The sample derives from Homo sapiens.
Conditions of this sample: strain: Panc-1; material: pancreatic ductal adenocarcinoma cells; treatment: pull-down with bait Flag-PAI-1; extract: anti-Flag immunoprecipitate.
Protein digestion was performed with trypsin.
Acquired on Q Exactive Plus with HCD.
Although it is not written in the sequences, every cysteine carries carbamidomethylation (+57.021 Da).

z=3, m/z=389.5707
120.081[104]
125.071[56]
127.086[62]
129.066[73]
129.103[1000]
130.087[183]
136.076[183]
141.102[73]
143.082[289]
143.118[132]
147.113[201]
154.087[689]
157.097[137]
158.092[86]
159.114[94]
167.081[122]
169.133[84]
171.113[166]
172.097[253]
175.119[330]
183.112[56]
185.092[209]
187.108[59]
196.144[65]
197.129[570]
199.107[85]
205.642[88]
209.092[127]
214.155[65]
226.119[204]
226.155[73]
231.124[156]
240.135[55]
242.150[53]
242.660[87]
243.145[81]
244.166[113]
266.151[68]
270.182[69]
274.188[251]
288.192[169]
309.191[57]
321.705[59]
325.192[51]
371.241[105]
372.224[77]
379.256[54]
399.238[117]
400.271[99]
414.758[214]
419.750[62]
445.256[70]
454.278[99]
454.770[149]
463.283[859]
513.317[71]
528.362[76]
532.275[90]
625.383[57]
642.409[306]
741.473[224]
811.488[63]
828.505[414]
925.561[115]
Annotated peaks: y1-H2O 129.10, y8 2+ 463.28, y7 828.51, y5 642.41, b2 143.08, y6 741.47, y7 2+ 414.76, y1 147.11, y1-NH3 130.09, y8-NH3 2+ 454.77, y8 925.56, y2 244.17, y6 2+ 371.24, y8-H2O 2+ 454.28, y3 400.27, y4 528.36, y2-H2O 226.16, a3 214.16, y7-NH3 811.49, y5 2+ 321.71, y5-NH3 625.38, y8 3+ 309.19, b2-H2O 125.07, b3 242.15
Sequence: AAVPSVNKRPK (0.99)
PTMs: none
Calculated monoisotopic mass: 1165.6931 Da
Organism: Homo sapiens
Neutral mass: 1165.690 Da